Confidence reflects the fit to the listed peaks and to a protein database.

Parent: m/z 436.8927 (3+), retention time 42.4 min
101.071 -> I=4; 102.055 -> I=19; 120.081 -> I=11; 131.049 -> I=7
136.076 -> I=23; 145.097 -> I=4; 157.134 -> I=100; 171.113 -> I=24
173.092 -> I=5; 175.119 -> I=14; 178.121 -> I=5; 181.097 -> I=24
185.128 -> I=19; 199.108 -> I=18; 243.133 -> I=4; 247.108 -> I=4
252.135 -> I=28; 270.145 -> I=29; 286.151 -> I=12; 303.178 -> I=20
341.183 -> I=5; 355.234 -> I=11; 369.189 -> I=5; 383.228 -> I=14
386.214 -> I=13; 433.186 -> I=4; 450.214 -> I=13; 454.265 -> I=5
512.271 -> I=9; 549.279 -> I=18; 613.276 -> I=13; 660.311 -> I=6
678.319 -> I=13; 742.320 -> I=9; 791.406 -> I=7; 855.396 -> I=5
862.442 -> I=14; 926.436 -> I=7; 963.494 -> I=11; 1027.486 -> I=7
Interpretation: AIPTAIEFM[+31.9898]QR, probability 0.85; alternatively other, probability 0.15
Precursor mass error: +1.4 ppm | Matched intensity: 74% | Backbone bonds with an ion: 8 of 10 | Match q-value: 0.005 | Protein match: Glycolate oxidase, subunit GlcD (ANACAC_01353, B0MCR1) | Protein positions: 249-259 | Taxon: Anaerostipes caccae | Measured neutral mass: 1307.656 Da
Explained peaks:
101.071 -> I=4 (immonium Q); 102.055 -> I=19 (immonium E); 120.081 -> I=11 (immonium F); 131.049 -> I=7 (?)
136.076 -> I=23 (?); 145.097 -> I=4 (internal-TA-CO); 157.134 -> I=100 (a2); 171.113 -> I=24 (internal-PT-CO)
173.092 -> I=5 (internal-TA); 175.119 -> I=14 (y1); 178.121 -> I=5 (?); 181.097 -> I=24 (internal-PT-H2O)
185.128 -> I=19 (b2); 199.108 -> I=18 (internal-PT); 243.133 -> I=4 (internal-IE); 247.108 -> I=4 (?)
252.135 -> I=28 (internal-PTA-H2O); 270.145 -> I=29 (internal-PTA); 286.151 -> I=12 (y2-NH3); 303.178 -> I=20 (y2)
341.183 -> I=5 (?); 355.234 -> I=11 (a4); 369.189 -> I=5 (?); 383.228 -> I=14 (b4)
386.214 -> I=13 (?); 433.186 -> I=4 (?); 450.214 -> I=13 (?); 454.265 -> I=5 (b5)
512.271 -> I=9 (internal-PTAIE); 549.279 -> I=18 (?); 613.276 -> I=13 (y4); 660.311 -> I=6 (?)
678.319 -> I=13 (?); 742.320 -> I=9 (y5); 791.406 -> I=7 (?); 855.396 -> I=5 (y6)
862.442 -> I=14 (?); 926.436 -> I=7 (y7); 963.494 -> I=11 (?); 1027.486 -> I=7 (y8)

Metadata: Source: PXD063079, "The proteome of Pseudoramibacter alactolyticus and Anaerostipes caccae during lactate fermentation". The study covers Anaerostipes caccae and Pseudoramibacter alactolyticus. Recorded for this sample: material: cells; time: mid-exponential phase. Proteolytic enzyme: trypsin. The instrument in this experiment was Q Exactive; ions were fragmented by HCD.